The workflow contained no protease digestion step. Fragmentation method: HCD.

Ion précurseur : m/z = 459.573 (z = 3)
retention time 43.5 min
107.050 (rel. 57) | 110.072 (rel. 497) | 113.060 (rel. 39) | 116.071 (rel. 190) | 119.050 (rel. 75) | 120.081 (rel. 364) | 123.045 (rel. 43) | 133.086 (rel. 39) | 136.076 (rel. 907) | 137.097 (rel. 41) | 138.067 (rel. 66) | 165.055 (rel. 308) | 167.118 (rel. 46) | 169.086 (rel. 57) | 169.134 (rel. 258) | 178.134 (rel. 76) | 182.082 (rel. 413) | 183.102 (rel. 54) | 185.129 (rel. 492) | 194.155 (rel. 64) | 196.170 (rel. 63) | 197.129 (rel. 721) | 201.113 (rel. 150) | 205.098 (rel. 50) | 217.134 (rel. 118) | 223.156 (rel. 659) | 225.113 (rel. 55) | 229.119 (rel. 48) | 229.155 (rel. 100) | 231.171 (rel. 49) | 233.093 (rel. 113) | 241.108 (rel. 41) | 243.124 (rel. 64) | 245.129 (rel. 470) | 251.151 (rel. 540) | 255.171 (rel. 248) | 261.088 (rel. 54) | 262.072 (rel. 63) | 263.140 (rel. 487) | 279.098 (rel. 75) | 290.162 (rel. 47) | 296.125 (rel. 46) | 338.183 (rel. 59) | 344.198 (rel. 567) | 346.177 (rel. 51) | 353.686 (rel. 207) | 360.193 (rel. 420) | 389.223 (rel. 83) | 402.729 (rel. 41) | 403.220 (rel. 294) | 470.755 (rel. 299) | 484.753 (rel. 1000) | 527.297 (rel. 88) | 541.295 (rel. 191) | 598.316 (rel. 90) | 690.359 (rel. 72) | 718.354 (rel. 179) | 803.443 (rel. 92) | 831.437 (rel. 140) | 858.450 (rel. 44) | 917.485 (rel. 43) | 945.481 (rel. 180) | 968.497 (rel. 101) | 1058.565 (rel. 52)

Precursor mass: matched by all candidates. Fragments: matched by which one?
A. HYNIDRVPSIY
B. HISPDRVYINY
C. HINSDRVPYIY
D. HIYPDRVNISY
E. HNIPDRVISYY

It is B, HISPDRVYINY. Count the b and y ions that match: 2 for A, 10 for B, 4 for C, 3 for D and 3 for E.

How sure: 0.99
Peak annotations:
y1 182.082
y2 296.125
b2 251.151
b3 338.183
b6^2 353.686
b7^2 403.220
b8 968.497
b8^2 484.753
b9^2 541.295
b10^2 598.316
y2-NH3 279.098
a2 223.156
int. VY 263.140
imm H 110.072
imm Y 136.076